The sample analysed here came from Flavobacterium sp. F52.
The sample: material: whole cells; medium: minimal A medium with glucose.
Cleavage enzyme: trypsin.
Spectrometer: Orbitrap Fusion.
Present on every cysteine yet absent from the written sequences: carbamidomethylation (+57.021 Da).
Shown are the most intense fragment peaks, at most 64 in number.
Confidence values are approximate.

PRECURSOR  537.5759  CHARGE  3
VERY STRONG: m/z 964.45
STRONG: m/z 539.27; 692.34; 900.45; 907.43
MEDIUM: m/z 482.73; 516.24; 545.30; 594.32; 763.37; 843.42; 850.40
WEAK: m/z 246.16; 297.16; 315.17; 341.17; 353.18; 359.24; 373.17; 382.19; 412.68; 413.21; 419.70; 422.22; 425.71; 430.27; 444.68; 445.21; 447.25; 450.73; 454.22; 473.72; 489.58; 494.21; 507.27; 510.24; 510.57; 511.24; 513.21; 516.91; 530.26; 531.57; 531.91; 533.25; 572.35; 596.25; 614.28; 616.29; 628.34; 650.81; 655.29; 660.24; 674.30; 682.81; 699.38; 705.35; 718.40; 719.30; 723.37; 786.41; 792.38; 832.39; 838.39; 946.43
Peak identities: 447.25 = y4, 594.32 = y5 +F, 723.37 = y6 +E, 838.39 = y7 +D, 419.70 = y7^2+, 614.28 = y10^2+ +EM[Oxidation]I, 682.81 = y11^2+ +H, 513.21 = b4, 660.24 = b5 +M[Oxidation], 444.68 = b7^2+ +ID, 705.35 = y6-H2O, 353.18 = y6-H2O^2+, 650.81 = y11-CH4SO^2+, 674.30 = y11-NH3^2+, 596.25 = b5-CH4SO, 516.24 = p-CH4SO^3+, 531.57 = p-H2O^3+, 531.91 = p-NH3^3+
ID: M[Oxidation]VHEM[Oxidation]IDEFGKDK - 90%
Mods: oxidation on M1 and oxidation on M5; Chemical formula: C68H107N17O24S2; Theoretical neutral mass: 1609.7116 Da; Backbone bonds with an ion: 8 of 12; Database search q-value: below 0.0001